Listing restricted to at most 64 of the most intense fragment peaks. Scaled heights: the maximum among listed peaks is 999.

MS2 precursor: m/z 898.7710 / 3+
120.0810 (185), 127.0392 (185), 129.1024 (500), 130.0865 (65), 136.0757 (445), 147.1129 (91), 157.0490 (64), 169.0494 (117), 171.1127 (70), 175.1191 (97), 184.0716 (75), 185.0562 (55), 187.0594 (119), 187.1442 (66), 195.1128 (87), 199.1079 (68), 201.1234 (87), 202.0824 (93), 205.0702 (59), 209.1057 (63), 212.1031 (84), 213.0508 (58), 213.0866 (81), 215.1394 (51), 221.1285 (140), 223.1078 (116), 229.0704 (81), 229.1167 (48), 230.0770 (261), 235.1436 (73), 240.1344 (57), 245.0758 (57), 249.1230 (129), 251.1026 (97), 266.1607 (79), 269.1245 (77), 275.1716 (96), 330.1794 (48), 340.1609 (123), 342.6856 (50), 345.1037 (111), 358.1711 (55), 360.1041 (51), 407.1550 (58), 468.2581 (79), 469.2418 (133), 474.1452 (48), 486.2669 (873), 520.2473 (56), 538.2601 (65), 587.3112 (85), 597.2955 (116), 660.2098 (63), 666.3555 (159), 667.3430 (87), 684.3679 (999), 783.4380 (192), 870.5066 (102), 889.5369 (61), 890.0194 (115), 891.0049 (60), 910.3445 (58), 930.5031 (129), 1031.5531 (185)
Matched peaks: 147.1129: y1 +K; 275.1716: y3 +GA; 195.1128: y4^2 +N; 486.2669: y5 +P; 587.3112: y6 +T; 684.3679: y7 +P; 342.6856: y7^2; 783.4380: y8 +V; 930.5031: y9 +F; 1031.5531: y10 +T; 230.0770: b2 +ND; 345.1037: b3 +D; 474.1452: b4 +E; 660.2098: b6 +DA; 910.3445: b8 +IH; 129.1024: y1-18; 130.0865: y1-17; 201.1234: y2-17; 469.2418: y5-17; 666.3555: y7-18; 667.3430: y7-17; 213.0508: b2-17; 202.0824: a2; 171.1127: PT-28 internal; 199.1079: PT internal; 212.1031: PN internal; 221.1285: TF-28 internal; 223.1078: YS-28 internal; 245.0758: DE internal; 249.1230: TF internal; 251.1026: YS internal; 266.1607: HK internal; 269.1245: PNG internal; 340.1609: PNGA internal; 360.1041: DDE internal; 538.2601: PTPNGA internal; 120.0810: Imm-F; 136.0757: Imm-Y
Putative peptide: NDDEDAIHKLYSYVTFVPTPNGAK, 99%
Modifications: none | Calculated monoisotopic mass: 2693.2973 Da | Bond coverage: 14 of 23 | Observed mass: 2693.291 Da | Order taken from the database: N1-D2, D5-A6, I7-H8, K9-V14, G22-A23

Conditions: For digestion, trypsin was used. The fragmentation method was HCD, and the measurements were made on Q Exactive.